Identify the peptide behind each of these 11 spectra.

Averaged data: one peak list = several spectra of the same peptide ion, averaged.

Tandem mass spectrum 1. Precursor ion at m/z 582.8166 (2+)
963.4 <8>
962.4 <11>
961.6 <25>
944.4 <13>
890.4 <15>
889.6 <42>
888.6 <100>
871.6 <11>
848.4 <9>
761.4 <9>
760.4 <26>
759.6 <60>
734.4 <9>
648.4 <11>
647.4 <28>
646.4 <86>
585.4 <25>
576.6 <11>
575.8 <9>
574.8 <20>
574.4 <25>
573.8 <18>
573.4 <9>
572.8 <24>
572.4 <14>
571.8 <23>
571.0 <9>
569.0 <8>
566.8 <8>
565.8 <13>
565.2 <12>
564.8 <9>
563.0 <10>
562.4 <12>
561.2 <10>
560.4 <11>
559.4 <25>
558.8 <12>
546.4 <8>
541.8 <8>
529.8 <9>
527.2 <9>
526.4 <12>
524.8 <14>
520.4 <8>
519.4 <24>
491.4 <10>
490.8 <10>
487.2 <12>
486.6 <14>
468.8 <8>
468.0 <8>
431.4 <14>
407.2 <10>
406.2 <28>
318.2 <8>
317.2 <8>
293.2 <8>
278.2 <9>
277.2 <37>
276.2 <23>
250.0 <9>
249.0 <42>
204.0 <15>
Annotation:
317.2  y3
431.4  y4
559.4  y5
646.4  y6
759.6  y7
888.6  y8
526.4  y9²⁺
277.2  b2
406.2  b3
519.4  b4
734.4  b6
848.4  b7
961.6  b8
491.4  a4
407.2  b3 13C
520.4  b4 13C
560.4  y5 13C
647.4  y6 13C
760.4  y7 13C
889.6  y8 13C
962.4  b8 13C
Candidate sequences:
- IYEISQNIGK [near certain]
Mods: none
Molecular formula: C52H85N13O17
Residues whose order the peaks leave open: G9-K10

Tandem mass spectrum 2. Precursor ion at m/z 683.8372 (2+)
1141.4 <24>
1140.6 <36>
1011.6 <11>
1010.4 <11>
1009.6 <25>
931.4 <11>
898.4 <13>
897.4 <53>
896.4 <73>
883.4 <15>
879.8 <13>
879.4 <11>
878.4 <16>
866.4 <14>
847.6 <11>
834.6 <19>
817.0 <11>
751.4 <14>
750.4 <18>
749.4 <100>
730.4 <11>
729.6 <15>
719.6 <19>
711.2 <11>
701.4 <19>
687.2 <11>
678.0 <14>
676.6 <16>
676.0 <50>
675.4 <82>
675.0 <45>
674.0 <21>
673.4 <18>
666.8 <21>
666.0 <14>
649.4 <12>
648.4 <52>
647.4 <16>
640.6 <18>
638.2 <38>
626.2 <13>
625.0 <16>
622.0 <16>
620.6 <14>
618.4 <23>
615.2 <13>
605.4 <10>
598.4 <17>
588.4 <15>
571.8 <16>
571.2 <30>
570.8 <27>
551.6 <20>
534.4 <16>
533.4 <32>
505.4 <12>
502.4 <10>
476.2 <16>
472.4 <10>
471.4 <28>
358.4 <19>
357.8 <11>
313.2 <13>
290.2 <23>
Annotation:
290.2  y2
476.2  y4
533.4  y5
648.4  y6
749.4  y7
896.4  y8
1009.6  y9
505.4  y9²⁺
1140.6  y10
358.4  b3
471.4  b4
618.4  b5
719.6  b6
834.6  b7
675.0  parent-H2O²⁺
472.4  b4 13C
649.4  y6 13C
750.4  y7 13C
897.4  y8 13C
1010.4  y9 13C
1141.4  y10 13C
Candidate sequences:
- IIMLFTDGGEDR [near certain]
Mods: none
Molecular formula: C59H95N15O20S
Residues whose order the peaks leave open: G9-E10, D11-R12

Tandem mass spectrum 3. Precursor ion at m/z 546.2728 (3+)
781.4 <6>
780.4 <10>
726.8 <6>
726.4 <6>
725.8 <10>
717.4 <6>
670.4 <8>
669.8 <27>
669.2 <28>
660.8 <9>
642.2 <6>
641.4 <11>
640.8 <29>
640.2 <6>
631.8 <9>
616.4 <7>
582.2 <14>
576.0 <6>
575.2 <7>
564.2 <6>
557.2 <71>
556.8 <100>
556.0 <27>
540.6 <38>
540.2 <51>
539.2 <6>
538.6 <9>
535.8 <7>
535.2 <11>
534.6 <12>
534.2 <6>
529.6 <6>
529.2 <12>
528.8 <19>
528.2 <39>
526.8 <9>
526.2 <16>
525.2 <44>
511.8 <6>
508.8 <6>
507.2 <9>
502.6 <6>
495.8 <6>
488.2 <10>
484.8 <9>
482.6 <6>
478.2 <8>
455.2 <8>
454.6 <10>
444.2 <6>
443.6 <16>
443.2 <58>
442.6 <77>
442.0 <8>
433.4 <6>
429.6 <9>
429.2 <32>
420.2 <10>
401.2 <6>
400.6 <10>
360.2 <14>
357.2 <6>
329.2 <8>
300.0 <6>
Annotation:
360.2  y3
488.2  y4
616.4  y6
429.2  y9²⁺
528.2  y11²⁺
556.8  y12²⁺
640.8  y14²⁺
669.2  y15²⁺
725.8  y16²⁺
300.0  b3
357.2  b4
525.2  b6
582.2  b7
780.4  b9
507.2  b6-H2O
540.6  parent-H2O³⁺
526.2  b6 13C
781.4  b9 13C
Candidate sequences:
- GELGPAGPTGPSGAQGQR [near certain]
Mods: none
Molecular formula: C67H109N23O25
Residues whose order the peaks leave open: G1-E2, P5-A6, P8-T9, G10-S12, G13-A14, G16-R18

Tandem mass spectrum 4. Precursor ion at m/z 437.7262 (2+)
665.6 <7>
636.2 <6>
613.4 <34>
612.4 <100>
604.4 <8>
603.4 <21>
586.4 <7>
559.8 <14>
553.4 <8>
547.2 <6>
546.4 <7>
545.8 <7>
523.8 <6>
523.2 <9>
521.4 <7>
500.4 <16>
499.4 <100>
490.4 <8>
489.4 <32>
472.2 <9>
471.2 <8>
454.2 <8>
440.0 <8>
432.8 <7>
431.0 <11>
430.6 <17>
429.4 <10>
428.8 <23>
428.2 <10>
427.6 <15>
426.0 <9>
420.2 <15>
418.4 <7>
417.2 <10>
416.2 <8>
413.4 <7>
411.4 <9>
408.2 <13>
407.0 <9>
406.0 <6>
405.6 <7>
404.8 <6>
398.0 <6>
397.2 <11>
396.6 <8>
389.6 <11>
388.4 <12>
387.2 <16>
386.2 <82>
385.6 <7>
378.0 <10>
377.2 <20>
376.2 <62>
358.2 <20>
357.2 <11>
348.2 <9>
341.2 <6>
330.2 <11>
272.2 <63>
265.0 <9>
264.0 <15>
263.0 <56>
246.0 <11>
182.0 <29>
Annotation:
272.2  y2
386.2  y3
499.4  y4
612.4  y5
263.0  b2
376.2  b3
489.4  b4
603.4  b5
358.2  b3-H2O
471.2  b4-H2O
586.4  b5-NH3
348.2  a3
428.8  parent-H2O²⁺
377.2  b3 13C
387.2  y3 13C
490.4  b4 13C
500.4  y4 13C
604.4  b5 13C
613.4  y5 13C
Candidate sequences:
- DM(+15.99)ILNPR [very likely]
Mods: oxidation on M2
Molecular formula: C36H63N11O12S
Protein match: Splicing factor 3B subunit 3 (sf3b3, Q1LVE8)
Protein positions: 912-918
Residues whose order the peaks leave open: D1-M2, P6-R7

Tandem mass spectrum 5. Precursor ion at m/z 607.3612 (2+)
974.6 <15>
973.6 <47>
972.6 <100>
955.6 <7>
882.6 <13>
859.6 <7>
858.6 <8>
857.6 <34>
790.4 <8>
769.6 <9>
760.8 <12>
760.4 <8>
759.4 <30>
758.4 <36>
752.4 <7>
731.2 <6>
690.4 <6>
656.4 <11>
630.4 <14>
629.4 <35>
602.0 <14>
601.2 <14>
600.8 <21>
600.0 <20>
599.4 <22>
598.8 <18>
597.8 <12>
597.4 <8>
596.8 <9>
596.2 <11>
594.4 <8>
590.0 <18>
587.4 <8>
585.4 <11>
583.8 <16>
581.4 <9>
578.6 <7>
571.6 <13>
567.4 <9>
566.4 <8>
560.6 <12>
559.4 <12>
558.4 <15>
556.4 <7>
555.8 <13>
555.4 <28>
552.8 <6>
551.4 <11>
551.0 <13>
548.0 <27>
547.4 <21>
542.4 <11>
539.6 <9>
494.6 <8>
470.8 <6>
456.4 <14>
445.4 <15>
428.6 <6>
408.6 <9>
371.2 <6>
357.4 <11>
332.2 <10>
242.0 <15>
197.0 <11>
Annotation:
332.2  y3
445.4  y4
558.4  y5
629.4  y6
758.4  y7
857.6  y8
972.6  y9
551.0  y10²⁺
357.4  b3
456.4  b4
585.4  b5
656.4  b6
769.6  b7
882.6  b8
955.6  y9-NH3
567.4  b5-H2O
752.4  b7-NH3
630.4  y6 13C
858.6  y8 13C
973.6  y9 13C
Candidate sequences:
- LKDVEALLNAK [near certain]
Mods: none
Molecular formula: C54H96N14O17
Residues whose order the peaks leave open: N9-K11

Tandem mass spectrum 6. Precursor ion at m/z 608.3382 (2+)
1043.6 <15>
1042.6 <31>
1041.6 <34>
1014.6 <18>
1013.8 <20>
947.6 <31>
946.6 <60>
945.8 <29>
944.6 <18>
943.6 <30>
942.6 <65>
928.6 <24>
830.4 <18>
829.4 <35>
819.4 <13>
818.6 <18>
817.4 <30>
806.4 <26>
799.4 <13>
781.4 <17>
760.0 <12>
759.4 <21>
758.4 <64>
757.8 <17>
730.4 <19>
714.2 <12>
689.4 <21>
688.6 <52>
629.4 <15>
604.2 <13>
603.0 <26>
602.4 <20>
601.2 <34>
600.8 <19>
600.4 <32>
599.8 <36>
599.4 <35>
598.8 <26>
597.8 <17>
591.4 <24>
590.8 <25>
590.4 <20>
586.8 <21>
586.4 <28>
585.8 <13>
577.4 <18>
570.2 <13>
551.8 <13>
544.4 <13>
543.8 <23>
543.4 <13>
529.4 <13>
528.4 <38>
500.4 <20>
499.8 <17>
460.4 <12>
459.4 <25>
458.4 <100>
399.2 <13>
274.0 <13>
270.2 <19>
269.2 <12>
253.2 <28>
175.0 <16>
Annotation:
458.4  y4
688.6  y6
817.4  y7
946.6  y8
270.2  b2
399.2  b3
528.4  b4
629.4  b5
758.4  b6
829.4  b7
942.6  b8
1041.6  b9
928.6  y8-H2O
253.2  b2-NH3
500.4  a4
599.8  parent-H2O²⁺
459.4  y4 13C
529.4  b4 13C
689.4  y6 13C
759.4  b6 13C
818.6  y7 13C
830.4  b7 13C
943.6  b8 13C
947.6  y8 13C
Candidate sequences:
- IREETEAIVR [near certain]
Mods: none
Molecular formula: C51H90N16O18
Residues whose order the peaks leave open: I1-R2

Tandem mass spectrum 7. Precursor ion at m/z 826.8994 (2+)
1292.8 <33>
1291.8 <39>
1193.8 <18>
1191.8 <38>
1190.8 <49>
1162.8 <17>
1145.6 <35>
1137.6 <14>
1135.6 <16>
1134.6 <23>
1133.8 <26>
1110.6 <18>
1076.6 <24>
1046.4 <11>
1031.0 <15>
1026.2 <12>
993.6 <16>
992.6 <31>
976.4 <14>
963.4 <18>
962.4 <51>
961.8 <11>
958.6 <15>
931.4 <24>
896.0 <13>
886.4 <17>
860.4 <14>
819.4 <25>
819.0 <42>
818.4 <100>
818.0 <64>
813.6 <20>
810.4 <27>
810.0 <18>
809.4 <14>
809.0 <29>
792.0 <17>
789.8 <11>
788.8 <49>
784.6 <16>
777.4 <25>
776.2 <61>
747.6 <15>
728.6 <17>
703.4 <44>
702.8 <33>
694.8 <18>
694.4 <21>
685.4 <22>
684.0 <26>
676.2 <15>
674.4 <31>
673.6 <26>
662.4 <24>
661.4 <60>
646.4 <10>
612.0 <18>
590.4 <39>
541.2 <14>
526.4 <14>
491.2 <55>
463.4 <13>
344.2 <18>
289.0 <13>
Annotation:
491.2  y5
590.4  y6
661.4  y7
776.2  y8
962.4  y9
1076.6  y10
1133.8  y11
1190.8  y12
1291.8  y13
646.4  y13²⁺
702.8  y14²⁺
463.4  b4
992.6  b9
1162.8  b11
344.2  b3-H2O
674.4  b7-NH3
860.4  b8-NH3
818.0  parent-H2O²⁺
662.4  y7 13C
963.4  y9 13C
993.6  b9 13C
1191.8  y12 13C
1292.8  y13 13C
Candidate sequences:
- FTLTGGNWDAVSDAAK [near certain]
Mods: none
Molecular formula: C73H109N19O25
Residues whose order the peaks leave open: F1-T2, S12-K16

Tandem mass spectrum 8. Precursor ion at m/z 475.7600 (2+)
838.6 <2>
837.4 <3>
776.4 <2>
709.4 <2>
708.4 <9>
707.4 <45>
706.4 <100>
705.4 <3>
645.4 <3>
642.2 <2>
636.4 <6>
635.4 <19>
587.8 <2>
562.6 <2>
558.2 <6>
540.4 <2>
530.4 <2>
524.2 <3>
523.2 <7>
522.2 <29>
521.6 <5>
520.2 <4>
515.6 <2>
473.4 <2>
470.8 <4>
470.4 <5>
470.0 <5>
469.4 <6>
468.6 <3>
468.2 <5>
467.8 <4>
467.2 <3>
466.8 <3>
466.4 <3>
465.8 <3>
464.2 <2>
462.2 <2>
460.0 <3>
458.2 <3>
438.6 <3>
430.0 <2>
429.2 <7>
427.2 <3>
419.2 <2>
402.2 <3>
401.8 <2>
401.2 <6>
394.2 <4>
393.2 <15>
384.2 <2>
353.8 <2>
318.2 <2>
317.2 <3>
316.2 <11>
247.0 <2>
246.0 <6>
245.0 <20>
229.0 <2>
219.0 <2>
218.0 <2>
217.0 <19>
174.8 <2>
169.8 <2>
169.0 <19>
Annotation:
393.2  y3
522.2  y4
635.4  y5
706.4  y6
837.4  y7
245.0  b2
316.2  b3
429.2  b4
558.2  b5
705.4  b6
776.4  b7
217.0  a2
394.2  y3 13C
523.2  y4 13C
636.4  y5 13C
707.4  y6 13C
838.6  y7 13C
Candidate sequences:
- LMALEFAR [near certain]
Mods: none
Molecular formula: C43H71N11O11S
Residues whose order the peaks leave open: none

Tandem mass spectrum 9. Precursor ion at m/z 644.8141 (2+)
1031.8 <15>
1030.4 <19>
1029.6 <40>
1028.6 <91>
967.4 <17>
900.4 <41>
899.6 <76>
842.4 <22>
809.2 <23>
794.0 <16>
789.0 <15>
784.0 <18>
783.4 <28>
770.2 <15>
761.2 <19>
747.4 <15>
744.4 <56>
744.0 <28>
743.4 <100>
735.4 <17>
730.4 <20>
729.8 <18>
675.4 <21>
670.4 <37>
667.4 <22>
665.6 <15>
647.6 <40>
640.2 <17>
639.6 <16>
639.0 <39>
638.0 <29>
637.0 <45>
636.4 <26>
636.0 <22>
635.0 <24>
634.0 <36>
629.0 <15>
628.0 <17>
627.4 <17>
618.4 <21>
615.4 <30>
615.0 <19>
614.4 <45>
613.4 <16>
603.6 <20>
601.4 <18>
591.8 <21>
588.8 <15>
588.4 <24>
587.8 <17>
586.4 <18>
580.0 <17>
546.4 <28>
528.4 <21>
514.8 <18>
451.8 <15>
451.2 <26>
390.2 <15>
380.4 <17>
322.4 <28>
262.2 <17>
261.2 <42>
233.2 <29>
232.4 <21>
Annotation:
322.4  y2
451.2  y3
614.4  y4
743.4  y5
842.4  y6
899.6  y7
1028.6  y8
514.8  y8²⁺
588.4  y9²⁺
261.2  b2
390.2  b3
546.4  b5
675.4  b6
528.4  b5-H2O
233.2  a2
900.4  y7 13C
1029.6  y8 13C
Candidate sequences:
- LFEGVEYEFR [near certain]
Mods: none
Molecular formula: C61H85N13O18
Residues whose order the peaks leave open: F9-R10

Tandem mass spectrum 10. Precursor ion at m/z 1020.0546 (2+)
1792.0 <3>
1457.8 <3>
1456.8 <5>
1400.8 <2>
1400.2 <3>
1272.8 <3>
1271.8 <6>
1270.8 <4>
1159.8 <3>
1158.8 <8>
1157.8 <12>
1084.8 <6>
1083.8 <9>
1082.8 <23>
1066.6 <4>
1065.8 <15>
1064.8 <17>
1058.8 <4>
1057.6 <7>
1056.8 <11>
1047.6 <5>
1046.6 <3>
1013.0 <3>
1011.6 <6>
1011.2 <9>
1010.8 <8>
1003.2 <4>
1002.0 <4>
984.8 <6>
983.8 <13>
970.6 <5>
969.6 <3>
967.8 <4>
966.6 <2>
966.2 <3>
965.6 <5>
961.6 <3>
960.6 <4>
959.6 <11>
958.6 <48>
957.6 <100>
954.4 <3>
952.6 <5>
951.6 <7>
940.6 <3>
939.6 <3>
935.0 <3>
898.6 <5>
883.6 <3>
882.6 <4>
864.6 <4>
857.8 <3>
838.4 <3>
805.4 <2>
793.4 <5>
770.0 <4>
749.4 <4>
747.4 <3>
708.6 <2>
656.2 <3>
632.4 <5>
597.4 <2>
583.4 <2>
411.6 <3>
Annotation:
632.4  y6
747.4  y7
957.6  y9
1056.8  y10
1157.8  y11
1270.8  y12
1456.8  y14
583.4  b5
882.6  b8
983.8  b9
1082.8  b10
939.6  y9-H2O
940.6  y9-NH3
864.6  b8-H2O
965.6  b9-H2O
1064.8  b10-H2O
1011.2  parent-H2O²⁺
883.6  b8 13C
958.6  y9 13C
984.8  b9 13C
1083.8  b10 13C
1158.8  y11 13C
1457.8  y14 13C
Candidate sequences:
- LILDQGELTVPLDSALEGR [near certain]
Mods: none
Molecular formula: C89H151N23O31
Residues whose order the peaks leave open: L1-Q5, G6-E7, P11-L12, S14-R19

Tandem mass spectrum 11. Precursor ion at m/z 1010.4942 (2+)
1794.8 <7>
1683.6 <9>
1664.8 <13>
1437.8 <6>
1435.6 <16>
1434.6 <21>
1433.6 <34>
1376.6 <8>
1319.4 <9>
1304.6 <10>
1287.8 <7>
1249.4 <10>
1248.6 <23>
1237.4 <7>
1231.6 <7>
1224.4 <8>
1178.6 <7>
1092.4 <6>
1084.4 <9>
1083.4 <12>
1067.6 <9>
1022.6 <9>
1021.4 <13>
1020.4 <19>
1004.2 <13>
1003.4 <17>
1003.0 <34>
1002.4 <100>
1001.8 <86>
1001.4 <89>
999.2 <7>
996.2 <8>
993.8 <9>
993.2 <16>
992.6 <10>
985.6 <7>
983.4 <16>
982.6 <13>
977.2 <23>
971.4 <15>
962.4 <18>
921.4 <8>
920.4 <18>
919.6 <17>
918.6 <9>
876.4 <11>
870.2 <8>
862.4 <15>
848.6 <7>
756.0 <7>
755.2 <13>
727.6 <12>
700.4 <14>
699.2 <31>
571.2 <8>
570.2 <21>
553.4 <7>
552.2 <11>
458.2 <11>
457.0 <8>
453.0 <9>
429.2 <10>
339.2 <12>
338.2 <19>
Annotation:
338.2  y2
453.0  y3
552.2  y4
699.2  y5
862.4  y6
919.6  y7
1020.4  y8
1248.6  y10
1319.4  y11
1376.6  y12
1433.6  y13
1794.8  y16
1231.6  y10-NH3
457.0  b4-NH3
570.2  b5-NH3
755.2  b8-NH3
870.2  b9-NH3
982.6  b10-H2O
983.4  b10-NH3
1083.4  b11-H2O
1304.6  b13-NH3
1664.8  b16-H2O
1001.4  parent-H2O²⁺
571.2  b5-NH3 13C
1021.4  y8 13C
1084.4  b11-H2O 13C
1249.4  y10 13C
1434.6  y13 13C
Candidate sequences:
- QPTFIGGADITGYFVDYR [near certain]
Mods: none
Molecular formula: C94H134N22O28
Residues whose order the peaks leave open: Q1-P2, T3-I5, D9-I10, Y17-R18

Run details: Sample source (organism): Danio rerio. Tandem mass spectra were obtained by CID. The fragment scans are low resolution (about ±0.5 m/z).